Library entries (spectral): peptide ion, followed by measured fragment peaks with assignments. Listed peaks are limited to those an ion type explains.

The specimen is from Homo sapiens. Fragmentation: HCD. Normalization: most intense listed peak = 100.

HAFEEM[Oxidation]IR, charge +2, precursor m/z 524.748
110.0717	100	H immonium
120.0808	1	F immonium
175.1189	12	y1
181.1085	51	a2
209.1035	96	b2
288.2025	2	y2
338.1603	12	b3-H2O
356.1714	3	b3
371.2386	5	y3-CH4SO
485.2170	3	b4
492.7487	62	prec-CH4SO²⁺
500.2820	8	y4-CH4SO
515.7443	13	prec-H2O²⁺
564.2773	5	y4
629.3235	11	y5-CH4SO
693.3216	5	y5
776.3925	76	y6-CH4SO
840.3929	57	y6
847.4319	79	y7-CH4SO
911.4277	42	y7
Certainty: 0.99